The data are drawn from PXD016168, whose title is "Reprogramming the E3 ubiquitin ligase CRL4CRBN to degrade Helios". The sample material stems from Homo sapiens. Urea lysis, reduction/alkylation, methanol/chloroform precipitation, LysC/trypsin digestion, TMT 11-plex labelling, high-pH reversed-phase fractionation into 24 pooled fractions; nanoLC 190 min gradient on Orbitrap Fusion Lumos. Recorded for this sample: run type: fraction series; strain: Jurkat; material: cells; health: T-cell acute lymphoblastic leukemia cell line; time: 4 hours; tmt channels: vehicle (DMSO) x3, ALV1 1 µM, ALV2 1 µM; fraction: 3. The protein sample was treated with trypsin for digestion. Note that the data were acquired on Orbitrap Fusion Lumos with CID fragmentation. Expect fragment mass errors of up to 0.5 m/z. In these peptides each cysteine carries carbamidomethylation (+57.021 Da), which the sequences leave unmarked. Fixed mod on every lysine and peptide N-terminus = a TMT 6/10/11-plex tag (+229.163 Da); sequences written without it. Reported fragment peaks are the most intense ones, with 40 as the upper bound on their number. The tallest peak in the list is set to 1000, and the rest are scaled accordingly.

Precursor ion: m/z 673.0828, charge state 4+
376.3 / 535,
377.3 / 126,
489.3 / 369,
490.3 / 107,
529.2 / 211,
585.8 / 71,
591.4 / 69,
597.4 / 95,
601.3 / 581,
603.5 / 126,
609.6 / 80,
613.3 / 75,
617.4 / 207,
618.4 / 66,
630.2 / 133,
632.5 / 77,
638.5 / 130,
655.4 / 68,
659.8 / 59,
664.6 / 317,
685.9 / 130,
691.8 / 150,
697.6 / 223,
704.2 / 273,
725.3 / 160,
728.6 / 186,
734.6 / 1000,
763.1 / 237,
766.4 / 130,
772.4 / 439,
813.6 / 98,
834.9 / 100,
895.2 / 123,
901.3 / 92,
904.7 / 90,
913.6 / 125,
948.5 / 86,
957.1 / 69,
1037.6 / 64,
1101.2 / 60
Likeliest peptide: QNENGEYTDHLHSASCQIK
Match confidence: almost certain
Mods: only the fixed ones
Formula: C107[13C]8H179N31[15N]2O39S
Bonds covered: 11 of 18
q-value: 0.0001
Source protein: Upstream-binding protein 1 (UBP1, Q9NZI7)
What each peak is:
376.3 y1
489.3 y2
617.4 y3
763.1 y11^2+
813.6 y12^2+
895.2 y13^2+
601.3 b3
772.4 b5
901.3 b6
585.8 b13^3+
913.6 b14^2+
609.6 b14^3+
957.1 b15^2+
638.5 b15^3+
691.8 b16^3+
734.6 b17^3+
377.3 y1 13C
490.3 y2 13C
618.4 y3 13C